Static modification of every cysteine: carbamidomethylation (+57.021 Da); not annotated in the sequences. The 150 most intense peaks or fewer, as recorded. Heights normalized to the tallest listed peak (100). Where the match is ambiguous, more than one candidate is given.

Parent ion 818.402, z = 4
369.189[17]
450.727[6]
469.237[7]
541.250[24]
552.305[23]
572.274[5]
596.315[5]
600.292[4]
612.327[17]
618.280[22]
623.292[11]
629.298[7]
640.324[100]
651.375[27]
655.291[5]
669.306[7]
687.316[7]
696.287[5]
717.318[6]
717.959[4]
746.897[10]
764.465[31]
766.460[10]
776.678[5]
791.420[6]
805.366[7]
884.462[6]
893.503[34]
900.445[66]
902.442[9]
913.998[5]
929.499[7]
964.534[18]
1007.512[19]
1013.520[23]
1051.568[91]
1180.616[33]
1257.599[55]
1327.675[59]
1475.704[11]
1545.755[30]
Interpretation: AGHFQVPYLEDPNTGVAM[Oxidation]FESAEIVEYLK
Confidence in the match: confident, 99%
PTMs: oxidation on M18
Monoisotopic mass: 3269.5591 Da
Bonds covered: 15 of 28
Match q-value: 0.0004
Order taken from the database: A1-Q5, E10-D11, P12-V16, A17-M18, E26-K29
Assignments: 552.31 [y4] | 651.38 [y5] | 764.47 [y6] | 893.50 [y7] | 964.53 [y8] | 1051.57 [y9] | 1180.62 [y10] | 1327.68 [y11] | 1545.76 [y13] | 1007.51 [y18(2+)] | 541.25 [b5] | 640.32 [b6] | 369.19 [b7(2+)] | 900.45 [b8] | 450.73 [b8(2+)] | 1013.52 [b9] | 1257.60 [b11] | 629.30 [b11(2+)] | 623.29 [b6-NH3] | 669.31 [b12-NH3(2+)] | 805.37 [b15-NH3(2+)] | 612.33 [a6] | 618.28 [PYLED internal]

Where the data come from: The sample under study is from Arabidopsis thaliana. Conditions of this sample: strain: Col-0; time: 2.5 weeks growth; medium: soil, 16 hour photoperiod. Proteins were digested with trypsin. Recorded on Q Exactive.